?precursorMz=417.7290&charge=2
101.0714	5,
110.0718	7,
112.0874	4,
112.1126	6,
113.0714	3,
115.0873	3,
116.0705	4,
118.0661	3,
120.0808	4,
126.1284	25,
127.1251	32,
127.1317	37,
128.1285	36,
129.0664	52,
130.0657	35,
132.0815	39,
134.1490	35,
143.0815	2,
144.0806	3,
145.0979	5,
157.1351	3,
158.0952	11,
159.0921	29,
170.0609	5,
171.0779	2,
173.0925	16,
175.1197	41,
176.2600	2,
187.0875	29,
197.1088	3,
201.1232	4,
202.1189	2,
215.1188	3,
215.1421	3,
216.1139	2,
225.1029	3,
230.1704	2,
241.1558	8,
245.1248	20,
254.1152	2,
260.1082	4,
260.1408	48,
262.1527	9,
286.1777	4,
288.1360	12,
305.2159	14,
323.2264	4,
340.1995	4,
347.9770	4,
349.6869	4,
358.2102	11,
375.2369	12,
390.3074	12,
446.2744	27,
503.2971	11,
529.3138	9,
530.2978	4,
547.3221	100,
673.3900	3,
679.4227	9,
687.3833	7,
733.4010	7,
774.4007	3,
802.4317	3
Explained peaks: imm(R-NH3) (112.0874), y1-NH3 (158.0952), imm(W) (159.0921), y1 (175.1197), y2-NH3 (245.1248), a2 (260.1408), y2 (262.1527), int(TAL) (286.1777), b2 (288.1360), y3-NH3 (358.2102), y3 (375.2369), y4 (446.2744), y5-H2O (529.3138), y5-NH3 (530.2978), y5 (547.3221), y6 (733.4010)
Proposed peptide: TWTALSR (secure, 99%)
Modified residues: none | Chemical formula: C37H59N11O11 | Monoisotopic mass: 833.4396 Da | Mass error: +4.7 ppm | Taxon: Mus musculus | Neutral mass: 833.443 Da | Peptide ends: one end was not made by the enzyme

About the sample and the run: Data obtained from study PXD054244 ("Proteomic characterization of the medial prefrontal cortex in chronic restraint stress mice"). The biological material was derived from Mus musculus. Experimental condition: material: medial prefrontal cortex. Cleavage enzyme: trypsin. What were the spectra measured on? Orbitrap Fusion Lumos.